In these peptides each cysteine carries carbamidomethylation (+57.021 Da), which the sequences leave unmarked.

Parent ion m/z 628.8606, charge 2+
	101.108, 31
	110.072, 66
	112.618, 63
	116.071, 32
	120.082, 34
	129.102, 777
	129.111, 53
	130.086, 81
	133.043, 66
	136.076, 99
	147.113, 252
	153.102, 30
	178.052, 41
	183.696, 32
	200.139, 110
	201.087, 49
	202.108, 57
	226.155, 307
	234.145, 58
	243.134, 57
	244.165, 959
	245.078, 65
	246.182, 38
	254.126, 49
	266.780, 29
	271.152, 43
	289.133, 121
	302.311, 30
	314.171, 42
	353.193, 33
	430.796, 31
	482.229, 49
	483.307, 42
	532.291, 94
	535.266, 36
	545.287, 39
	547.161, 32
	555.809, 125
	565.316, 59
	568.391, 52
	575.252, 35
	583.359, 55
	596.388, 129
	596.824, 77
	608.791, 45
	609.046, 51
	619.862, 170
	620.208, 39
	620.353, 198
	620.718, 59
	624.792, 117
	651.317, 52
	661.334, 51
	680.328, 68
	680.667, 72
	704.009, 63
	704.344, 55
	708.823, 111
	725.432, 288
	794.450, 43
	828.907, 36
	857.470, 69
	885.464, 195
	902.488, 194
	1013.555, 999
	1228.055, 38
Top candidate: GGRVIIECKPK
Confidence in the match: almost certain, 99%
Molecular formula: C54H97N17O15S | Precursor error: -0.3 ppm | Explained intensity: 69% | Cleavages seen: 7 of 10 | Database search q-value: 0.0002 | Protein match: Contactin-1 (CNTN1, Q12860) | Organism: Homo sapiens | Neutral mass: 1255.707 Da
Fragment ions: 1013.555: b9, 244.165: y2, 129.102: y1-H2O, 226.155: y2-H2O, 725.432: b7, 147.113: y1, 620.353: parent-NH3(2+), 885.464: b8, 619.862: parent-H2O(2+), 596.388: b6, 555.809: b10(2+), 289.133: internal CK, 532.291: y4, 130.086: y1-NH3, 857.470: a8, 133.043: imm(C(cam)), 243.134: internal IE, 568.391: a6, 661.334: y5, 254.126: b3-NH3, 271.152: b3, 483.307: b5, 353.193: b4-NH3, 101.108: imm(K)

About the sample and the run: The sample was taken from Homo sapiens. Conditions of this sample: material: brain; extract: sarkosyl-insoluble fraction; method: label-free LC-MS/MS, Q Exactive Plus. Proteolysis: trypsin. Fragmented using HCD.